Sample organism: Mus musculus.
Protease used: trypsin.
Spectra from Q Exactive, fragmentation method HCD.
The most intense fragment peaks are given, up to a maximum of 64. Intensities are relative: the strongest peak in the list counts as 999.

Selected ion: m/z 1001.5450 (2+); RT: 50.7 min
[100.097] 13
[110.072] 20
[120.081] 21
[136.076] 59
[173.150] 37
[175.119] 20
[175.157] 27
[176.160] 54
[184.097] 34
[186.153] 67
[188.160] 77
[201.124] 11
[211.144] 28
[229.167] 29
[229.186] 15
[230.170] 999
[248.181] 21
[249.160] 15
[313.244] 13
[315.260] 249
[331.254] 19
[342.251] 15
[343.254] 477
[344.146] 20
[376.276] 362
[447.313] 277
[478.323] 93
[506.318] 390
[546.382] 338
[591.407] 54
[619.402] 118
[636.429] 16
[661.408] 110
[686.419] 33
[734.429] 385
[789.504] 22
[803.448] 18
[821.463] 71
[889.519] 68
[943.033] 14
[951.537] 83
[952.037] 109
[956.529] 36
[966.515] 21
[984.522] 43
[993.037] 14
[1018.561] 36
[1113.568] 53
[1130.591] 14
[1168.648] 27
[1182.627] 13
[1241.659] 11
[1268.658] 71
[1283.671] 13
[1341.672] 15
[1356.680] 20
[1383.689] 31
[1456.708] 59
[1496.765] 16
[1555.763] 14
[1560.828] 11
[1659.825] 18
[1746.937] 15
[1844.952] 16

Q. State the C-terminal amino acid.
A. Lysine (K).

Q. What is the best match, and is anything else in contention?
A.
* [+229.1629]-LYIDSYEK[+100.0160]DVAK[+229.1629] (0.90)

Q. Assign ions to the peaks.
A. Y immonium 136.08 | intact tag 230.17 | a1 315.26 | b1 343.25 | K[+100.0160]D internal 344.15 | y1 376.28 | y2 447.31 | a2 478.32 | b2 506.32 | y3 546.38 | a3 591.41 | b3 619.40 | y4 661.41 | b4 734.43 | b5-H2O 803.45 | b5 821.46 | y5 889.52 | a6 956.53 | b6-H2O 966.52 | b6 984.52 | parent-NH3^2 993.04 | y6 1018.56 | b7 1113.57 | y8 1268.66 | b8 1341.67 | y9 1383.69 | b9 1456.71 | y10 1496.77 | b10 1555.76 | y11 1659.83

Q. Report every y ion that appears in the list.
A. y1, y2, y3, y4, y5, y6, y8, y9, y10 and y11.

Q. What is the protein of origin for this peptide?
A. Phosphoglucomutase-1 (Pgm1, Q9D0F9), residues 516 to 527.

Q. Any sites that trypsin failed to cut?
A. No missed sites.

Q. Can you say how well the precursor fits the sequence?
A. The computed m/z is 1001.5429; the error is therefore +2.1 ppm.